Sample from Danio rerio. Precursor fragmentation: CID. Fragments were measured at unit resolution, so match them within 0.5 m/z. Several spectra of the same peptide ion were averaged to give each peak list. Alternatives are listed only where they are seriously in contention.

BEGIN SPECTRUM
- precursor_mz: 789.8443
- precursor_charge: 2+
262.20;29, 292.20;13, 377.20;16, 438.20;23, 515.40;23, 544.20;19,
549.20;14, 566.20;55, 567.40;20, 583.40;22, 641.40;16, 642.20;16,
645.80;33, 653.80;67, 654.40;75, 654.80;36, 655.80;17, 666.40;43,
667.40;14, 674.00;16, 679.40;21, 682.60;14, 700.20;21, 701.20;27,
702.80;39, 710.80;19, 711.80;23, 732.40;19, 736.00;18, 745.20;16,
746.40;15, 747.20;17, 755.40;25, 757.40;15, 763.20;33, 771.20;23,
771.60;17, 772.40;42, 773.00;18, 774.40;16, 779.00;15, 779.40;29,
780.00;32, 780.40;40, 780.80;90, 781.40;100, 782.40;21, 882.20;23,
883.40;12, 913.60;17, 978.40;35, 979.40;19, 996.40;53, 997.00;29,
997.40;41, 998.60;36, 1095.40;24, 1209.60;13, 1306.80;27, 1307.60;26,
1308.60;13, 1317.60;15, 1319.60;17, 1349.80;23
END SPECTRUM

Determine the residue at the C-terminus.
Arginine, i.e. R.

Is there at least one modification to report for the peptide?
No.

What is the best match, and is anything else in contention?
- TGNPNVNTDGTMDSR [99%]

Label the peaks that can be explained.
262.20,y2
377.20,y3
566.20,b6-NH3
583.40,b6
653.80,y12++
666.40,y6
667.40,y6 isotope
679.40,b7-H2O
710.80,y13++
780.80,prec-H2O++
781.40,y7
782.40,y7 isotope
882.20,y8
913.60,b9
996.40,y9
1095.40,y10
1209.60,y11
1306.80,y12
1317.60,b13

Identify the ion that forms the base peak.
The peak at m/z 781.40 belongs to y7, i.e. the last 7 residues (DGTMDSR), charge 1+.

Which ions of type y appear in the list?
y2, y3, y6, y7, y8, y9, y10, y11, y12 and y13.